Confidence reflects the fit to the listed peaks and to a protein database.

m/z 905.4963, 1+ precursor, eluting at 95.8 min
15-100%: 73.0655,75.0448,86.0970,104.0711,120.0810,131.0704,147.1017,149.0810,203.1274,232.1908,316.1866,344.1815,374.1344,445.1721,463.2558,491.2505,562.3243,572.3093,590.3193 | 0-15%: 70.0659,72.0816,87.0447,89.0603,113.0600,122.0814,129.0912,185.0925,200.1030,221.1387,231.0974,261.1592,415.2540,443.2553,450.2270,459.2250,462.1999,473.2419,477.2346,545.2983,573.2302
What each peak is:
316.1866 → y3
491.2505 → b4
344.1815 → b3
590.3193 → b5
86.0970 → imm. L/I
120.0810 → imm. F
572.3093 → b5-H2O
463.2558 → a4
562.3243 → y5
231.0974 → b2
415.2540 → y4
70.0659 → imm. P
473.2419 → b4-H2O
72.0816 → imm. V
Likeliest peptide: TELFVPSL
ID confidence: very high
Calculated monoisotopic mass: 904.4906 Da
Intensity explained: 40%
Bond coverage: 4 of 7
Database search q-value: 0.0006
Organism: Homo sapiens
Residues whose order the peaks leave open: T1-E2, P6-L8

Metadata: Source species: Homo sapiens. Sample conditions: strain: HMy2.C1R transfected with HLA-B*40:02; material: B lymphoblastoid cells; extract: HLA class I-bound peptides (W6/32 immunoaffinity, acid elution). No enzymatic digestion preceded the measurement of these peptides. Instrument: Q Exactive (fragmentation by HCD).